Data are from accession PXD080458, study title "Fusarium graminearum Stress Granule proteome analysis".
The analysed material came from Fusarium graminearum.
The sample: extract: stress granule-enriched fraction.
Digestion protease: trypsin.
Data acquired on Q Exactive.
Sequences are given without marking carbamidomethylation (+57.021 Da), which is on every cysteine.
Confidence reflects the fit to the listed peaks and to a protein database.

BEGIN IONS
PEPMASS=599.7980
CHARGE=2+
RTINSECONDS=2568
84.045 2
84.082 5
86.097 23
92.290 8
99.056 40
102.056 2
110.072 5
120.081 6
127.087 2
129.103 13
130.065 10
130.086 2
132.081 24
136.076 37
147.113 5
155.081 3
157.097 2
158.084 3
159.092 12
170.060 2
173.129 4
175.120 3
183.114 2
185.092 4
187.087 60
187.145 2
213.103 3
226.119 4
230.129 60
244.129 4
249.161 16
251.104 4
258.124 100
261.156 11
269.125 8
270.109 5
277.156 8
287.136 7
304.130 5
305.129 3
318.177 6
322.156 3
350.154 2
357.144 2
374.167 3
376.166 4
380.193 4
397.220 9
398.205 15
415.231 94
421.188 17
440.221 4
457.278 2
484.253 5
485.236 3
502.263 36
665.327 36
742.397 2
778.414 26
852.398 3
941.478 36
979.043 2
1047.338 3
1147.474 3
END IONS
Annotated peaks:
147.113 y1
261.156 y2
318.177 y3
415.231 y4
502.263 y5
665.327 y6
778.414 y7
941.478 y8
258.124 b2
421.188 b3
129.103 y1-H2O
130.086 y1-NH3
244.129 y2-NH3
397.220 y4-H2O
398.205 y4-NH3
484.253 y5-H2O
485.236 y5-NH3
230.129 a2
127.087 int. PG-CO
155.081 int. PG
157.097 int. SP-CO
185.092 int. SP
249.161 int. YL-CO
251.104 int. YS
269.125 int. PGN
277.156 int. YL
440.221 int. YLY
84.082 Imm-K-NH3
86.097 Imm-L/I
136.076 Imm-Y
159.092 Imm-W
Suggested sequence: AWYLYSPGNK - firm, 99%
Modified residues: none; Chemical formula: C58H79N13O15; Bond coverage: 8 of 9; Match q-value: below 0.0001; Protein: Large ribosomal subunit protein mL44 (FUG_LOCUS511907, A0A2H3HRB0); Residues: 348-357; Precursor neutral mass: 1197.581 Da